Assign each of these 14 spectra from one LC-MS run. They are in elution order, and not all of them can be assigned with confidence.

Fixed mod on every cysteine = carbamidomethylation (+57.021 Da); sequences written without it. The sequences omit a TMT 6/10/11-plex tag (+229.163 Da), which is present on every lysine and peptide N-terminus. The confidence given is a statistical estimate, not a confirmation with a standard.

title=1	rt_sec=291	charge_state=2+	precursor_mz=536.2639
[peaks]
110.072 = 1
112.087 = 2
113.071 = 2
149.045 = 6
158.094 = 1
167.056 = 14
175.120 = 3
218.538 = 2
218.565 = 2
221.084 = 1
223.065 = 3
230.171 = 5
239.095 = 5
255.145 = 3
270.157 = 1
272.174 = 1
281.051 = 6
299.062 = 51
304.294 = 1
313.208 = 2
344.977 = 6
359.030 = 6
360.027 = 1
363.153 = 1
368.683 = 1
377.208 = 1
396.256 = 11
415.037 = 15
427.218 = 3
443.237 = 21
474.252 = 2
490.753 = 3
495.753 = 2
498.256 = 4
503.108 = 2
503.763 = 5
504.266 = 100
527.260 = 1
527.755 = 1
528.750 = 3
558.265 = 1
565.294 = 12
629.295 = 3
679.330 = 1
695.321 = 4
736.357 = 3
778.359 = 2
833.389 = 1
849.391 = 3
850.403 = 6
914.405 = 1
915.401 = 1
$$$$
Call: M(ox)HDGGGPR, probability 0.75
Identified fragments: y1 (175.120) | y2 (272.174) | y5 (443.237) | y6 (558.265) | y7 (695.321) | b1 (377.208) | b3 (629.295) | y1-NH3 (158.094) | y2-NH3 (255.145) | b3-CH4SO (565.294) | b6-CH4SO (736.357) | parent-CH4SO++ (504.266) | parent-H2O++ (527.260) | parent-NH3++ (527.755) | imm H (110.072) | imm R-NH3 (112.087) | intact tag (230.171)

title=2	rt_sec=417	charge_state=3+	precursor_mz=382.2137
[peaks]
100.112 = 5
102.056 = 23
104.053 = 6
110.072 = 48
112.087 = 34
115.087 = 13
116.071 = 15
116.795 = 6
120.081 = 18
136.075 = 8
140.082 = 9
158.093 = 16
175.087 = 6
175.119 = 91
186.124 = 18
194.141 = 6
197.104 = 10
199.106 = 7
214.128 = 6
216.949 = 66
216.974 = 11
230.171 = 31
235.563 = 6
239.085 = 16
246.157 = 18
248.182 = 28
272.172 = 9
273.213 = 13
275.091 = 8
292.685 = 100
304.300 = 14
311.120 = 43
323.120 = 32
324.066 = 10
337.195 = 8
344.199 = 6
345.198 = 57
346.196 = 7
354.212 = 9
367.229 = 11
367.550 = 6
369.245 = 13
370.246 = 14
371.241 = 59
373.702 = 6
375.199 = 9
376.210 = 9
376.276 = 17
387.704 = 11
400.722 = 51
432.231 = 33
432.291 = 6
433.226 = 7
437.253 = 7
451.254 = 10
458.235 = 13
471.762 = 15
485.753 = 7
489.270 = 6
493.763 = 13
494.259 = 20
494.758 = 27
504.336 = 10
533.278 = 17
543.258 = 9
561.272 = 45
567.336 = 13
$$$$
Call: N(deam)SEGRPVR, probability 0.90
Precursor mass error: -0.6 ppm
Identified fragments: y1 (175.119) | y3 (371.241) | y3++ (186.124) | y5++ (292.685) | y7++ (400.722) | b1 (345.198) | b2 (432.231) | b3 (561.272) | b5++ (387.704) | y1-NH3 (158.093) | y3-NH3 (354.212) | y5-NH3 (567.336) | b3-H2O (543.258) | a3 (533.278) | parent-H2O+++ (376.210) | internal-GR (214.128) | imm E (102.056) | imm R-NH3 (112.087) | intact tag (230.171)

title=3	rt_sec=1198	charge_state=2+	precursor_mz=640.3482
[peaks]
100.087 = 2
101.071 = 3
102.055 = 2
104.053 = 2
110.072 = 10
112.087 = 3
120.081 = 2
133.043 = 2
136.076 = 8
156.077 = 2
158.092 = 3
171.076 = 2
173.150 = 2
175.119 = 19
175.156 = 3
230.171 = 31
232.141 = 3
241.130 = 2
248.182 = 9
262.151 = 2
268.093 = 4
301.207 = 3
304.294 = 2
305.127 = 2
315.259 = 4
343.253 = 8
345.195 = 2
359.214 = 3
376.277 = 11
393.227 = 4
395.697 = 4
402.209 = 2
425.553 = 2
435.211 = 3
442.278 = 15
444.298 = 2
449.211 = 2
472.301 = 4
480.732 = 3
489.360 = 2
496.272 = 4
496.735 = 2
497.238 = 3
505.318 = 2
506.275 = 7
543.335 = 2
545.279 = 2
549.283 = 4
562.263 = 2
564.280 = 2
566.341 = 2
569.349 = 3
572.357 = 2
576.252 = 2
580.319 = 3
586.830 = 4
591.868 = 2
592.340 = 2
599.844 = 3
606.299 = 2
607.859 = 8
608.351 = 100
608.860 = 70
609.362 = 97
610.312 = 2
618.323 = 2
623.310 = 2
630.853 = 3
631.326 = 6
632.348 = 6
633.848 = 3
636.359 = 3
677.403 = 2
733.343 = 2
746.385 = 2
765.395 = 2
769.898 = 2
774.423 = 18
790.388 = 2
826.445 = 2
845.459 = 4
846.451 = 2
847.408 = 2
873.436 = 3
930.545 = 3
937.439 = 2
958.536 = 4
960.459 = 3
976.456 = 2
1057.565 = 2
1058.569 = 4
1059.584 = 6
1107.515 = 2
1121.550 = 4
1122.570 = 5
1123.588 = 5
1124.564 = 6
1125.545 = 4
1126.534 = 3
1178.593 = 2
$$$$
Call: ITQSN(deam)AIM(ox)R, probability 0.75
Identified fragments: y1 (175.119) | y4 (506.275) | y8 (937.439) | b1 (343.253) | b2 (444.298) | b3 (572.357) | b5 (774.423) | b6 (845.459) | b7 (958.536) | y1-NH3 (158.092) | y2-NH3 (305.127) | y4-CH4SO (442.278) | y8-CH4SO (873.436) | a1 (315.259) | a7 (930.545) | parent-CH4SO++ (608.351) | imm Q (101.071) | imm M (104.053) | imm R-NH3 (112.087) | intact tag (230.171)

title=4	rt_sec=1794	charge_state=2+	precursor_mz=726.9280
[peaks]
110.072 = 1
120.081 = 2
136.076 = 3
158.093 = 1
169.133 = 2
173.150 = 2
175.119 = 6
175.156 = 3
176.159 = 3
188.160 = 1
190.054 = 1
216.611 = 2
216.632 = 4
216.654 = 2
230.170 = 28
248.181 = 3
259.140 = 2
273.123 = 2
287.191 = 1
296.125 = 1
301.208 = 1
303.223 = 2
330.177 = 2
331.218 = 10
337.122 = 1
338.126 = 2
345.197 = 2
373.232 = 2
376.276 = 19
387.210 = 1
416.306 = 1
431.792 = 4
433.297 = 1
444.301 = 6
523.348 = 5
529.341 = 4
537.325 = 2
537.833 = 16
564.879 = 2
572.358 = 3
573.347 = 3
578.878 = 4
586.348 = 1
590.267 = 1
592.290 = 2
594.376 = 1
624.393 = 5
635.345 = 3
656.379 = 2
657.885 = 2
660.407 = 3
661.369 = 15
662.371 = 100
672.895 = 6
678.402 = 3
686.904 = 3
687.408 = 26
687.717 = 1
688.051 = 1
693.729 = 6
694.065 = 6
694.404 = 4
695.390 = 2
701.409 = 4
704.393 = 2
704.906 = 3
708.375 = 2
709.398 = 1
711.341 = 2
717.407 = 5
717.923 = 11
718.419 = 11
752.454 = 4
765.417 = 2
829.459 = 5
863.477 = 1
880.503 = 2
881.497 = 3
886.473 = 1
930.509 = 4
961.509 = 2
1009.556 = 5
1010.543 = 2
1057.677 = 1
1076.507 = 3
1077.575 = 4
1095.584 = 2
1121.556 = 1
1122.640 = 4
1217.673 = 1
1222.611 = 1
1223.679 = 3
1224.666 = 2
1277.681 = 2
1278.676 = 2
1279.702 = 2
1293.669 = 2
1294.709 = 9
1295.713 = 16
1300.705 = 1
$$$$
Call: TLQQ(deam)QTFK, probability 0.50 / TLQ(deam)QQTFK, probability 0.45
Identified fragments for the leading candidate: y1 (376.276) | y2 (523.348) | y3 (624.393) | y4 (752.454) | y5 (881.497) | y6 (1009.556) | y7 (1122.640) | b1 (331.218) | b2 (444.301) | b3 (572.358) | b4 (701.409) | b5 (829.459) | b6 (930.509) | b7 (1077.575) | y5-H2O (863.477) | a1 (303.223) | a2 (416.306) | parent-H2O++ (717.923) | parent-NH3++ (718.419) | imm F (120.081) | intact tag (230.170)

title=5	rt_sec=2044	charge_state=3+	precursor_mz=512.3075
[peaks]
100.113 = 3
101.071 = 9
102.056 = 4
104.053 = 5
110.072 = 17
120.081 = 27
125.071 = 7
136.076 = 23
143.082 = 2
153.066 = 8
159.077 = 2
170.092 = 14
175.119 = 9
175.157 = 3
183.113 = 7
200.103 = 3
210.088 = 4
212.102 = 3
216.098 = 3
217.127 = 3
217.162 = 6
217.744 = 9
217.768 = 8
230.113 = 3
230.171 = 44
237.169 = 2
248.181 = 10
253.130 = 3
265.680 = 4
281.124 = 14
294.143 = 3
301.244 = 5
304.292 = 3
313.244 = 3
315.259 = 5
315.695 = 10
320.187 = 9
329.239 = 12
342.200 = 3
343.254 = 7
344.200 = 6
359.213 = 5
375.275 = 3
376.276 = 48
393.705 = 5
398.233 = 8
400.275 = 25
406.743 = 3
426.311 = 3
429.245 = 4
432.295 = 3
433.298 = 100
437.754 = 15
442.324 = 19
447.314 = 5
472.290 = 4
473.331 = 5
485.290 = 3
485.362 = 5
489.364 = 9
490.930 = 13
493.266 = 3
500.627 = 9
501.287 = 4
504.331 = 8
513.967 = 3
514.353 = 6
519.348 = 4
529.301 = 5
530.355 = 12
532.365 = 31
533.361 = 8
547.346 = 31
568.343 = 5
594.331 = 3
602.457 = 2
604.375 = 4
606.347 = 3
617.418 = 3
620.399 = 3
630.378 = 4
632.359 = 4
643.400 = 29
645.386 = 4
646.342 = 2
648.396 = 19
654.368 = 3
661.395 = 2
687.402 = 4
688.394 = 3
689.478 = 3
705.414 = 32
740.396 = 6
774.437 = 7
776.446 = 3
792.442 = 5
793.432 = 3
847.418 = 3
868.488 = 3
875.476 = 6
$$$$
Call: unidentified

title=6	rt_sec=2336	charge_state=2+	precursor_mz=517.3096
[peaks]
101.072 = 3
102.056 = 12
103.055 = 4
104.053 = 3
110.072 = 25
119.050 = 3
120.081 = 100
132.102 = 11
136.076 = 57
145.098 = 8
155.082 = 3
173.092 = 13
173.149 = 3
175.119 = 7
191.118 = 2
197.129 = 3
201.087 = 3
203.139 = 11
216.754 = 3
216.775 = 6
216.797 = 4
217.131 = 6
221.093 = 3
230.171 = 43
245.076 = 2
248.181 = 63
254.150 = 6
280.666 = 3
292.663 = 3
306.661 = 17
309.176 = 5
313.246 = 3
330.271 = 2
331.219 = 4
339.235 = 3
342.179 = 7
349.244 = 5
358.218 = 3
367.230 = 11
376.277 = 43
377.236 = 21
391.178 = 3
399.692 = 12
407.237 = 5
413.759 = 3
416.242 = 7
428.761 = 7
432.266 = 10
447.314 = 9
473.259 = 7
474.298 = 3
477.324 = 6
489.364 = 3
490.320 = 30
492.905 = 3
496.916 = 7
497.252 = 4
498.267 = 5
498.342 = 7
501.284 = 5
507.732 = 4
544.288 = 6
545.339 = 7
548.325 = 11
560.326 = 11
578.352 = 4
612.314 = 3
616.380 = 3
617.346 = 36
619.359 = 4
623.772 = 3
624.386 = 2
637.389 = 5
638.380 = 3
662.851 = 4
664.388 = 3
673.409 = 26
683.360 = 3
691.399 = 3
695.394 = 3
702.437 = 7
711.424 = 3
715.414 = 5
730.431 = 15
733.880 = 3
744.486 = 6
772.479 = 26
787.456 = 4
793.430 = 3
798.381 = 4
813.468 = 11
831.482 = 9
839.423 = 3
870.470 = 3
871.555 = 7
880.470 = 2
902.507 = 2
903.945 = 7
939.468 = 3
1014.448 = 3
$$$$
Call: TTQGLTAL, probability 0.85
Precursor mass error: +2.7 ppm | Source protein: Vacuolar protein sorting-associated protein 45 (Vps45, O08700) | Residues: 158-165 | Species: Rattus norvegicus
Identified fragments: y1 (132.102) | y2 (203.139) | y5 (474.298) | b1 (331.219) | b2 (432.266) | b3 (560.326) | b4 (617.346) | b5 (730.431) | b6 (831.482) | b6-H2O (813.468) | a5 (702.437) | imm Q (101.072) | intact tag (230.171)

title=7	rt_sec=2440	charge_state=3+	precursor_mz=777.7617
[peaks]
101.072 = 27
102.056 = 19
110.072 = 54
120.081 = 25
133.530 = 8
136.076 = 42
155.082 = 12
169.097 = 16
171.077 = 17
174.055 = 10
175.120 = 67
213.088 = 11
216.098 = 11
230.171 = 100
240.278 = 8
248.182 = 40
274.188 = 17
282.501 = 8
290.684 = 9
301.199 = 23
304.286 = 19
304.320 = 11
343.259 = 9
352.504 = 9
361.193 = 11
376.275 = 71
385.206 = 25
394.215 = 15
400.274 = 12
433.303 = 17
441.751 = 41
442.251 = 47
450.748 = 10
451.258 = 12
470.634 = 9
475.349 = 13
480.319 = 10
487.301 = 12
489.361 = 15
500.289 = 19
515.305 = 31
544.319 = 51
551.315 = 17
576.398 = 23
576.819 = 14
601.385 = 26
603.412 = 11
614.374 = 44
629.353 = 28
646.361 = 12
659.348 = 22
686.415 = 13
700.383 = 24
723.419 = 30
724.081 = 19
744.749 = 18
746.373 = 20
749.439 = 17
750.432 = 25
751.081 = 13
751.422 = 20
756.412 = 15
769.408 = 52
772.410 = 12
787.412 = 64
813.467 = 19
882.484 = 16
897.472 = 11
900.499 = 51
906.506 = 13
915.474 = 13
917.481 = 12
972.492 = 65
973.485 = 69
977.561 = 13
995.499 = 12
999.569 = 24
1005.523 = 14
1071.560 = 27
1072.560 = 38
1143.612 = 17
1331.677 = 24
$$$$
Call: QEAAASLVTSAVGQQN(deam)GNVVR as its M+2 isotope, probability 0.45 / QEAAASLVTSAVGQ(deam)QNGNVVR as its M+2 isotope, probability 0.40
Source protein: Host cell factor 1 (Hcfc1, D3ZN95) | Residues: 1053-1073 | Species: Rattus norvegicus
Identified fragments for the leading candidate: y1 (175.120) | y2 (274.188) | y4 (487.301) | y5 (544.319) | y6 (659.348) | y8 (915.474) | y9 (972.492) | y10 (1071.560) | b4 (629.353) | b5 (700.383) | b6 (787.412) | b7 (900.499) | b8 (999.569) | b6-H2O (769.408) | b7-H2O (882.484) | imm Q (101.072) | imm E (102.056) | intact tag (230.171) | y10 iso1 (1072.560)

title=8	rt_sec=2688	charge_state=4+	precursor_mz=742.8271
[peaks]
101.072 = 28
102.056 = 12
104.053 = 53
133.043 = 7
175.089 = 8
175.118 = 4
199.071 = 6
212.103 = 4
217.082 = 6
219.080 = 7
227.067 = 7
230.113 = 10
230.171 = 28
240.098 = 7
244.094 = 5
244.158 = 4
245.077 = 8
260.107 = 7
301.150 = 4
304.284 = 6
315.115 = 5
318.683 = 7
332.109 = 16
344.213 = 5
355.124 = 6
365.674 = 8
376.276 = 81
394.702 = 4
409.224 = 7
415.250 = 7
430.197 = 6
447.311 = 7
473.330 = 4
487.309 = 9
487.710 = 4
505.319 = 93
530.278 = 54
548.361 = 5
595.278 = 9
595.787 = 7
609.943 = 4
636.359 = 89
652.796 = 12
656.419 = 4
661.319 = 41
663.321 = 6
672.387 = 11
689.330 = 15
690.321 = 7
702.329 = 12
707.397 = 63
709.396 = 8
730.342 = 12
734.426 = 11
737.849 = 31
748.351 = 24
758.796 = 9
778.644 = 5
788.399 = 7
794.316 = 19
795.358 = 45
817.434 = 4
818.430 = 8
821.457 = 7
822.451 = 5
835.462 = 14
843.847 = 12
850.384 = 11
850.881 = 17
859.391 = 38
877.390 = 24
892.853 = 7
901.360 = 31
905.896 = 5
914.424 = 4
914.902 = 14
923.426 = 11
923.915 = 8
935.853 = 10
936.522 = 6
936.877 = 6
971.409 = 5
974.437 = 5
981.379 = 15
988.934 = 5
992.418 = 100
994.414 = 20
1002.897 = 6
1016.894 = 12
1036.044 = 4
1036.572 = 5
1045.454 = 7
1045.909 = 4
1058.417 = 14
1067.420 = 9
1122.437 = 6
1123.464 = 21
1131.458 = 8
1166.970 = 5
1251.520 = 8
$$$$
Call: no reliable match

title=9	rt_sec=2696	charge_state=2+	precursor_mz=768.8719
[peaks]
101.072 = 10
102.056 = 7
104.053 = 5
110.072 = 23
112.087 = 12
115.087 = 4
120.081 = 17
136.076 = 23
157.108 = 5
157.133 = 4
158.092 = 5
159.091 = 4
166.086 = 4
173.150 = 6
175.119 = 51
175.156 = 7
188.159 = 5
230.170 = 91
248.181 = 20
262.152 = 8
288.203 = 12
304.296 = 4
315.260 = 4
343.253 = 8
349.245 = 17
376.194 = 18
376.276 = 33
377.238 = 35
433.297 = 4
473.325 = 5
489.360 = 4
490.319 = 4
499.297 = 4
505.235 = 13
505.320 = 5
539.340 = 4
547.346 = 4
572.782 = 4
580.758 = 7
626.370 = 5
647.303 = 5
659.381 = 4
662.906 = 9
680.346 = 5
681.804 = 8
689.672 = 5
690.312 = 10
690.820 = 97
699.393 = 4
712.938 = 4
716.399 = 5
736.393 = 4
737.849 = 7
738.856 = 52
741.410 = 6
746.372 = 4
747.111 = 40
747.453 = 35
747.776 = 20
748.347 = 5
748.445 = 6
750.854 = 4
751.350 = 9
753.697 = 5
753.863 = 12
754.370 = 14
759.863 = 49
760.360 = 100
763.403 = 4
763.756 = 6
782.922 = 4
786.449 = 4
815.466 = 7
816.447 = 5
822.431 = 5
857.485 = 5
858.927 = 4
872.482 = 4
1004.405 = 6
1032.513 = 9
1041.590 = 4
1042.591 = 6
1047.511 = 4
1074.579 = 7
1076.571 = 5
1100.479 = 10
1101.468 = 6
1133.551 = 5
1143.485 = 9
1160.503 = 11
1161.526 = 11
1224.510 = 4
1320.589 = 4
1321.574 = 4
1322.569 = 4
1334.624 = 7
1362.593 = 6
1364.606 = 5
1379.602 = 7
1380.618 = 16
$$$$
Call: FPLMYEENSR and a sodium ion in place of a proton (+21.982 Da), position not fixed by the fragments, probability 0.90
Identified fragments: y1 (175.119) | y2 (262.152) | y3 (376.194) | y4 (505.235) | y9 (1160.503) | y9++ (580.758) | b1 (377.238) | b6 (1032.513) | y1-H2O (157.108) | y1-NH3 (158.092) | y9-NH3 (1143.485) | a1 (349.245) | parent-H2O++ (759.863) | parent-NH3++ (760.360) | imm E (102.056) | imm M (104.053) | imm R-NH3 (112.087) | imm F (120.081) | imm Y (136.076) | intact tag (230.170)

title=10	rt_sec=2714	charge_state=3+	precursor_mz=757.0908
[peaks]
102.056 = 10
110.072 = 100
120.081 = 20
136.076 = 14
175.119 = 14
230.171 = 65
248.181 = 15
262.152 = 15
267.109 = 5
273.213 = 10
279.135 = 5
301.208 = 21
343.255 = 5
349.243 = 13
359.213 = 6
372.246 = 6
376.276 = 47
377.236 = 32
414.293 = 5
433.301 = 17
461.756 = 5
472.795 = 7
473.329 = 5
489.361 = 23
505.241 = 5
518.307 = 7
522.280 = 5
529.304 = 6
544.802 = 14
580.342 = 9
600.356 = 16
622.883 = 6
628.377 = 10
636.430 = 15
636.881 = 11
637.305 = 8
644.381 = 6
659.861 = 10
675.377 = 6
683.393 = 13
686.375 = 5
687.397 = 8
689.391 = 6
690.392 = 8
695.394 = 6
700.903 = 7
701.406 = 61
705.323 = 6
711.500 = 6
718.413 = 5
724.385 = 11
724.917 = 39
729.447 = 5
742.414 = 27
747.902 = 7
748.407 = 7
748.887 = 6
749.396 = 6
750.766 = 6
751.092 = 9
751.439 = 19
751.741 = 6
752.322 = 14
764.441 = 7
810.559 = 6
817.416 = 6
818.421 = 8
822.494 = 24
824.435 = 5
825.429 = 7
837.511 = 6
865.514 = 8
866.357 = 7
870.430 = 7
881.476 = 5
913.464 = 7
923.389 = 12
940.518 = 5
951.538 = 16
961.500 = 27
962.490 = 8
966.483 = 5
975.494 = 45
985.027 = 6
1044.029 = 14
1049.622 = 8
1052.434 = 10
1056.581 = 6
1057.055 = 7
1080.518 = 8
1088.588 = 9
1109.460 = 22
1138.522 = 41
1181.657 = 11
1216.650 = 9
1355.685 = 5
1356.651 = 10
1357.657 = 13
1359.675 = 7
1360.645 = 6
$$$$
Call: APMVNPTLGAHEADFLK, probability 0.99
Precursor mass error: +7.2 ppm | Source protein: proton-translocating NAD(P)(+) transhydrogenase (Nnt, A0A8I6A0P0) | Residues: 185-201 | Species: Rattus norvegicus
Identified fragments: y1 (376.276) | y2 (489.361) | y3 (636.430) | y5 (822.494) | y6 (951.538) | y7 (1088.588) | y7++ (544.802) | y9 (1216.650) | y16++ (985.027) | b1 (301.208) | b3 (529.304) | b4 (628.377) | b5 (742.414) | b7 (940.518) | b10 (1181.657) | b11++ (659.861) | b12++ (724.385) | b14++ (817.416) | a1 (273.213) | imm E (102.056) | imm H (110.072) | imm F (120.081) | intact tag (230.171)

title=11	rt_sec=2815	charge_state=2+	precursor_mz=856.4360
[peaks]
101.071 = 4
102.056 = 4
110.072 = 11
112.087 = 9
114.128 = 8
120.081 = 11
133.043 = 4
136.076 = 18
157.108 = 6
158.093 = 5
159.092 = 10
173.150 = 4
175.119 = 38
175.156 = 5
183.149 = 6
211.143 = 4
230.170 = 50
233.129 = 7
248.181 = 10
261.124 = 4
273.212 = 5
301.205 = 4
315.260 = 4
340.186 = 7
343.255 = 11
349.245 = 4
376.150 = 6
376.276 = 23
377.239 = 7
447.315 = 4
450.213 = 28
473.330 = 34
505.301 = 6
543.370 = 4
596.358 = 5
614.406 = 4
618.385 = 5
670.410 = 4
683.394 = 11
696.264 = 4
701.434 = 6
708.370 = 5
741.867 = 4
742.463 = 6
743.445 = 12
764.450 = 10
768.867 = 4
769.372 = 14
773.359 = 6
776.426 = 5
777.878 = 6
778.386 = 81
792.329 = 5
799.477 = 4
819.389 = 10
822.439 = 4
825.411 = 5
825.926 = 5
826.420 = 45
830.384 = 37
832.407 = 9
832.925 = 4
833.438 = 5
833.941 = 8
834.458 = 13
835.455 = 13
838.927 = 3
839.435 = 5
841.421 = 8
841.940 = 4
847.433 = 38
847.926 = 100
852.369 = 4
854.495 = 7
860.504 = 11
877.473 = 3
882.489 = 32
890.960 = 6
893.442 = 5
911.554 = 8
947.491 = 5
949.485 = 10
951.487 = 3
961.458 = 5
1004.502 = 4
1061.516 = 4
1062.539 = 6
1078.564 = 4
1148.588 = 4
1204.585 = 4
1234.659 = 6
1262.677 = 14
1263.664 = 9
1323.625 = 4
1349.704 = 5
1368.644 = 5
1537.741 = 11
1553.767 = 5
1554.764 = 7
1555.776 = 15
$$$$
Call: FQLLEGPPESMGR with a sodium ion in place of a proton (+21.982 Da) (unlocalised), probability 0.90
Source protein: Rab GDP dissociation inhibitor alpha (Gdi1, P50398) | Residues: 56-68 | Species: Rattus norvegicus
Identified fragments: y1 (175.119) | y4 (450.213) | y7 (773.359) | y8 (830.384) | b1 (377.239) | b2 (505.301) | b3 (618.385) | b5 (882.489) | b9 (1262.677) | b10 (1349.704) | b12 (1537.741) | y1-H2O (157.108) | y1-NH3 (158.093) | a1 (349.245) | a5 (854.495) | a9 (1234.659) | parent-H2O++ (847.433) | parent-NH3++ (847.926) | imm Q (101.071) | imm E (102.056) | imm R-NH3 (112.087) | imm F (120.081) | intact tag (230.170)

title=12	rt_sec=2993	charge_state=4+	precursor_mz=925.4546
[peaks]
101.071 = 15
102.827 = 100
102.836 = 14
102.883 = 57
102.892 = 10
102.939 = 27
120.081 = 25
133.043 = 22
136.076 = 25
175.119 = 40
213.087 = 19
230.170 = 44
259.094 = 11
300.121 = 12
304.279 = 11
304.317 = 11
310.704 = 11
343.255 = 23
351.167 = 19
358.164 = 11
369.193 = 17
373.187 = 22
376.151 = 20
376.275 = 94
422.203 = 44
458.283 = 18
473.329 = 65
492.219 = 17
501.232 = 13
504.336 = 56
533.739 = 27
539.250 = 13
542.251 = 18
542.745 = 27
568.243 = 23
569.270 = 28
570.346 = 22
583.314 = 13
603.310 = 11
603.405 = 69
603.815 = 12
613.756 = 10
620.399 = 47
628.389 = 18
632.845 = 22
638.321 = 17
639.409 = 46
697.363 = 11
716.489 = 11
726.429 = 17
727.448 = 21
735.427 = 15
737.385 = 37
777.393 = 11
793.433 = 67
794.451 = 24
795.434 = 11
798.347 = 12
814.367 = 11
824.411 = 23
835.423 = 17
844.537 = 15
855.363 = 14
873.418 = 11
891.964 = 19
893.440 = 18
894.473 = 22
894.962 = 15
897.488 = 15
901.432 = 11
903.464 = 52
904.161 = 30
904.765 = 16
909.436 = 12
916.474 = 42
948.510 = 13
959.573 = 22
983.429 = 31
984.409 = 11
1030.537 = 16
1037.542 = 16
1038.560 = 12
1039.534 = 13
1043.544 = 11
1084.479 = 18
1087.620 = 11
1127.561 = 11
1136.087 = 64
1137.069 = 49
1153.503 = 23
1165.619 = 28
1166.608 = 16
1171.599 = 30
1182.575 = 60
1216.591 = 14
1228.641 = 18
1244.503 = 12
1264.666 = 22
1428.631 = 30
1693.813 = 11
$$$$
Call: YMNCGQTCIAPDYILCEASLQDQIVQK plus a sodium ion in place of a proton (+21.982 Da), site not determined, probability 0.90
Source protein: Aldehyde dehydrogenase family 3 member A2 (Aldh3a2, A0A8I6AF13) | Residues: 311-337 | Species: Rattus norvegicus
Identified fragments: y1 (376.275) | y2 (504.336) | y3 (603.405) | y4 (716.489) | y5 (844.537) | y6 (959.573) | y7 (1087.620) | y12++ (835.423) | y13++ (891.964) | y14++ (948.510) | y17++ (1136.087) | y18++ (1171.599) | b3 (638.321) | b4 (798.347) | b5 (855.363) | b6 (983.429) | b7 (1084.479) | b8 (1244.503) | b10 (1428.631) | y17-NH3++ (1127.561) | internal-PDY (376.151) | imm Q (101.071) | imm C(cam) (133.043) | imm Y (136.076) | intact tag (230.170)

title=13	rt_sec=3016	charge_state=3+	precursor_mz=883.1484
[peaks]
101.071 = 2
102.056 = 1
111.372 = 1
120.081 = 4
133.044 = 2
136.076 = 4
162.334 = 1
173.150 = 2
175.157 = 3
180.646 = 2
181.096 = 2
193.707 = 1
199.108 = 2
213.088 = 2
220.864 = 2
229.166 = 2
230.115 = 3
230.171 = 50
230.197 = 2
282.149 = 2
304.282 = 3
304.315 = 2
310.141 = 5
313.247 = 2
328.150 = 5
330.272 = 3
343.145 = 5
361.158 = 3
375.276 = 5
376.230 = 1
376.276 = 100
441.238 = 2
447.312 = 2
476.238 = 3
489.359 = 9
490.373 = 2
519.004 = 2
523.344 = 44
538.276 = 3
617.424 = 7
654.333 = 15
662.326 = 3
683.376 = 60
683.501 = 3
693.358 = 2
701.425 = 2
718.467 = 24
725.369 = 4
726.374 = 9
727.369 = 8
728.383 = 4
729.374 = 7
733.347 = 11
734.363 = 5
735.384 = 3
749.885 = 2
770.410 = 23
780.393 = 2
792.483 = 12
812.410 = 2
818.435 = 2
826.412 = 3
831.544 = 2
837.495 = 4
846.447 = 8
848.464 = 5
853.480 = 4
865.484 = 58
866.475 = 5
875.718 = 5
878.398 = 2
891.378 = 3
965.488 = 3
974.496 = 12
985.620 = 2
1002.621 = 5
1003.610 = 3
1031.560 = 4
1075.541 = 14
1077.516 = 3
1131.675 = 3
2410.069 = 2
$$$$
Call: DMWALQTPTELEGNITQIK as its M+1 isotope, probability 0.99
Source protein: Intraflagellar transport protein 140 homolog (Ift140, F1LY69) | Residues: 367-385 | Species: Rattus norvegicus
Identified fragments: y1 (376.276) | y2 (489.359) | y3 (617.424) | y4 (718.467) | y5 (831.544) | y7 (1002.621) | y8 (1131.675) | b2 (476.238) | b3 (662.326) | b4 (733.347) | b5 (846.447) | b6 (974.496) | b7 (1075.541) | internal-PTE-H2O (310.141) | internal-PTE (328.150) | internal-PTEL (441.238) | imm Q (101.071) | imm E (102.056) | intact tag (230.171)

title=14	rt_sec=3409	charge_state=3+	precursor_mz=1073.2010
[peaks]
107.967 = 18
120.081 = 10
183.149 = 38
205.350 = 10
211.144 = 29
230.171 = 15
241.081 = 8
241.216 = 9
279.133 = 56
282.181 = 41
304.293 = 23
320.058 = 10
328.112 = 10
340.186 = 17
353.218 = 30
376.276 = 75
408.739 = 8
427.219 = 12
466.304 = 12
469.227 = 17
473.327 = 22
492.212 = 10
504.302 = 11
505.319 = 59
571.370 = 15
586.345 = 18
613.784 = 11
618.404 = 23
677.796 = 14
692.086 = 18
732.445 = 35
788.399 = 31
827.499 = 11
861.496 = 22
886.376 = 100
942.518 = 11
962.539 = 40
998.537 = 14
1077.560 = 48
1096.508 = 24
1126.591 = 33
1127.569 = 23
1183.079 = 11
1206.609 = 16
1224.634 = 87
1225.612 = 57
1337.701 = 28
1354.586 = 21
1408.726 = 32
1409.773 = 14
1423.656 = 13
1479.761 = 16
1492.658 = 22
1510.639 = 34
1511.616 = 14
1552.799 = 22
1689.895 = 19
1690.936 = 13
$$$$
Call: SSS(ph)LSDPLEESSPIAAIFDTENLEK, probability 0.35 / SSSLS(ph)DPLEESSPIAAIFDTENLEK, probability 0.25 / SS(ph)SLSDPLEESSPIAAIFDTENLEK, probability 0.20 / S(ph)SSLSDPLEESSPIAAIFDTENLEK, probability 0.15
Source protein: Desmoplakin (Dsp, F1LMV6) | Residues: 2613-2637 | Species: Rattus norvegicus
Identified fragments for the leading candidate: y1 (376.276) | y2 (505.319) | y3 (618.404) | y4 (732.445) | y5 (861.496) | y6 (962.539) | y7 (1077.560) | y8 (1224.634) | y9 (1337.701) | y10 (1408.726) | y11 (1479.761) | y13 (1689.895) | b6 (886.376) | b8 (1096.508) | b10 (1354.586) | y8-H2O (1206.609) | b4-H3PO4 (586.345) | b6-H3PO4 (788.399) | b8-H3PO4 (998.537) | b9-H3PO4 (1127.569) | b12-H2O (1510.639) | internal-PL-CO (183.149) | internal-PL (211.144) | internal-PIA (282.181) | internal-PLE (340.186) | internal-PIAA (353.218) | internal-PIAAI (466.304) | internal-PLEE (469.227) | imm F (120.081) | intact tag (230.171)

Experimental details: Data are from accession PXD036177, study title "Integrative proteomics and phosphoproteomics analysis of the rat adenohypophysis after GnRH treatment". The sample under study is from Rattus norvegicus. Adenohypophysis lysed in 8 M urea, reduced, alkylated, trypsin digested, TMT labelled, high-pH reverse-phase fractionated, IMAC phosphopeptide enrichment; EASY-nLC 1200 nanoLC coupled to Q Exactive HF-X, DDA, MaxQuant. For digestion, trypsin was used. Method used for fragmentation: HCD.